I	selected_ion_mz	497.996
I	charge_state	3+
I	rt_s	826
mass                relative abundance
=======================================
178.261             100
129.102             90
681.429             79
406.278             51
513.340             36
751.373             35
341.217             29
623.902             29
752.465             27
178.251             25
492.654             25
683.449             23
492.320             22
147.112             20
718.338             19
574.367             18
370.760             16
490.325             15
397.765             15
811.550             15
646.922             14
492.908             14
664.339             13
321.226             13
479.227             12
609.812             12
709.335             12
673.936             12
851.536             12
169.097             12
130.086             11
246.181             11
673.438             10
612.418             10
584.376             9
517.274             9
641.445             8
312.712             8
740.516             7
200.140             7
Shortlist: {"KAKGKKVAPAPAVVK": "99%"}
PTMs: none | Formula: C69H126N20O16 | Monoisotopic mass: 1490.9661 Da | Explained intensity: 69% | Cleavages seen: 9 of 14 | Protein match: Large ribosomal subunit protein eL8 (RPL7A, P62424) | Position in protein: 6-20 | Neutral mass: 1490.966 Da | Residues whose order the peaks leave open: K1-A2, K3-K6, P11-A12
Fragment matches: 147.112: y1+ | 246.181: y2+ | 513.340: y5+ | 584.376: y6+ | 681.429: y7+ | 341.217: y7++ | 752.465: y8+ | 851.536: y9+ | 646.922: y13++ | 200.140: b2+ | 641.445: b6+ | 321.226: b6++ | 740.516: b7+ | 370.760: b7++ | 811.550: b8+ | 406.278: b8++ | 490.325: b10++ | 574.367: b12++ | 623.902: b13++ | 673.438: b14++ | 129.102: y1-H2O+ | 130.086: y1-NH3+ | 312.712: b6-NH3++ | 397.765: b8-NH3++ | 492.320: prec-NH3+++ | 169.097: int(AP) | 492.654: prec-NH3+++ 13C | 673.936: b14++ 13C

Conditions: The sample originates from Homo sapiens. Sample details: material: brain tumor tissue; clinical group: medulloblastoma; extract: HLA class II immunoprecipitation (Tü39 and L243). Enzyme field: none; sample not digested. Instrument used: Orbitrap Fusion Lumos. Fragmentation used: HCD.